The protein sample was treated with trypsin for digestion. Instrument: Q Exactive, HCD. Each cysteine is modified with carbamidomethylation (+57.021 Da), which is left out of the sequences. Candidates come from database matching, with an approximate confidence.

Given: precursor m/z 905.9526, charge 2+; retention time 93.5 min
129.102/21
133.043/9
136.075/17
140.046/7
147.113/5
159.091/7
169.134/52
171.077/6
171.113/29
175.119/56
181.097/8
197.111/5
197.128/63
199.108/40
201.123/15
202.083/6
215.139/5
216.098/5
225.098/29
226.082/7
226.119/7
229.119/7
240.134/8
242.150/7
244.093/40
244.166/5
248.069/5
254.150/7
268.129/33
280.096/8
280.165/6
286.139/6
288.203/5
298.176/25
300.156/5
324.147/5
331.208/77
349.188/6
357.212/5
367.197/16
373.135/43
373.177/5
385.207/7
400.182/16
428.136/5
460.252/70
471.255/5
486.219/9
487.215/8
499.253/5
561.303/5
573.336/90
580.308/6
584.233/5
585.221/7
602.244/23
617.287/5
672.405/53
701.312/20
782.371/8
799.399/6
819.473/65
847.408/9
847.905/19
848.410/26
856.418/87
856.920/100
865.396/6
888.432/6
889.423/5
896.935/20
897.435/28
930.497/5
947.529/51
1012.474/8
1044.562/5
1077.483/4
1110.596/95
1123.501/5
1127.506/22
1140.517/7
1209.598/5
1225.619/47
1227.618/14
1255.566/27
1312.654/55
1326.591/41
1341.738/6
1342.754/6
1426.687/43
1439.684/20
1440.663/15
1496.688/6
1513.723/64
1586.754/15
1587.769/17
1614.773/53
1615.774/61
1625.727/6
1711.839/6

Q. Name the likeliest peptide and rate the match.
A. VPTSNSDYQFVIEGVR
Probability: 99%

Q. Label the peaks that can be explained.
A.
136.075: Y immonium
169.134: a2
171.113: internal PT-CO
175.119: y1
181.097: internal PT-H2O
197.128: b2
199.108: internal PT
202.083: internal SN
268.129: internal PTS-H2O
280.165: b3-H2O
286.139: internal PTS
298.176: b3
300.156: internal IEG
331.208: y3
357.212: a4
367.197: b4-H2O
385.207: b4
400.182: internal PTSN
460.252: y4
471.255: a5
487.215: internal PTSNS
499.253: b5
573.336: y5
602.244: internal PTSNSD
672.405: y6
701.312: b7
819.473: y7
847.408: y15-H2O++
847.905: y15-NH3++
848.410: y15-NH3++ isotope
856.418: y15++
856.920: y15++ isotope
896.935: precursor-H2O++
897.435: precursor-NH3++
930.497: y8-NH3
947.529: y8
1110.596: y9
1225.619: y10
1312.654: y11
1426.687: y12
1496.688: y13-NH3
1513.723: y13
1614.773: y14
1615.774: y14 isotope
1711.839: y15

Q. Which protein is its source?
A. MAM and LDL-receptor class A domain-containing protein (NEMVEDRAFT_v1g239043, A7RL31), residues 3149 to 3164.

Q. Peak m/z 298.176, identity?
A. m/z 298.176 = b3; the first 3 residues (VPT), charge 1+.

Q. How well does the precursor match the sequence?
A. By calculation the m/z is 905.9521, which means an error of +0.5 ppm.

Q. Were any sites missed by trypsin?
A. None were missed.